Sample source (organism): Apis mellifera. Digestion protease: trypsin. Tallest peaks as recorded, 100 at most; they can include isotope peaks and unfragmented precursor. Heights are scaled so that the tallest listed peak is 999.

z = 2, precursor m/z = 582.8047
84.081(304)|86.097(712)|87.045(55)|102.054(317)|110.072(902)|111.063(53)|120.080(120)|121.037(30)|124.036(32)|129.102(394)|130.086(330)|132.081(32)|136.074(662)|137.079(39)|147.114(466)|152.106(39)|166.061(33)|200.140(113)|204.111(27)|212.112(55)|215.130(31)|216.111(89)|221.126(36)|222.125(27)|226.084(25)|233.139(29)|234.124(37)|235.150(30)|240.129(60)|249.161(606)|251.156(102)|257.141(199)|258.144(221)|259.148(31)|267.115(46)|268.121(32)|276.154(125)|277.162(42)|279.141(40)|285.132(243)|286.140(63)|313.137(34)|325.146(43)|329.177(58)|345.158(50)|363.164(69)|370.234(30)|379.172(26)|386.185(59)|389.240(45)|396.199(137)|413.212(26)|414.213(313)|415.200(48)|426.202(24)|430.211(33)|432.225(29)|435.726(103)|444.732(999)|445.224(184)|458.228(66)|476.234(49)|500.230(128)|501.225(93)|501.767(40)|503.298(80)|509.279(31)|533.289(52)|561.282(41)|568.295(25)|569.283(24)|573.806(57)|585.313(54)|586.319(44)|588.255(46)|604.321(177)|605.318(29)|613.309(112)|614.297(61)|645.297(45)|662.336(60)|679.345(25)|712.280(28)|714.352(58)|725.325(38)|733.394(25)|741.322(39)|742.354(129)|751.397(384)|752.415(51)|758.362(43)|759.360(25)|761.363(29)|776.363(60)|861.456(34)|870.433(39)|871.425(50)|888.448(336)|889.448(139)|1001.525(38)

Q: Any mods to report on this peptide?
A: No modifications to list.

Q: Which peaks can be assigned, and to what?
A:
147.11	y1 +K
276.15	y2 +E
389.24	y3 +L
503.30	y4 +N
604.32	y5 +T
751.40	y6 +F
888.45	y7 +H
444.73	y7++
1001.53	y8 +I
277.16	b2 +YI
414.21	b3 +H
561.28	b4 +F
662.34	b5 +T
776.36	b6 +N
445.22	b7++ +L
129.10	y1-H2O
130.09	y1-NH3
258.14	y2-H2O
733.39	y6-H2O
870.43	y7-H2O
435.73	y7-H2O++
396.20	b3-H2O
758.36	b6-H2O
871.43	b7-H2O
501.23	b8-NH3++
249.16	a2
533.29	a4
573.81	precursor-H2O++
257.14	int HF-CO
285.13	int HF
329.18	int TNL
345.16	int FTN-H2O
363.16	int FTN
386.19	int HFT
458.23	int TNLE
500.23	int HFTN
84.08	immonium K-NH3
86.10	immonium L/I
102.05	immonium E
110.07	immonium H
120.08	immonium F
136.07	immonium Y
137.08	immonium Y 13C
259.15	y2-H2O 13C
286.14	int HF 13C
605.32	y5 13C
759.36	b6-H2O 13C
889.45	y7 13C

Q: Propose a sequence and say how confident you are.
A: YIHFTNLEK (confidence 99%)

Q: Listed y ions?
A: y1, y2, y3, y4, y5, y6, y7 and y8.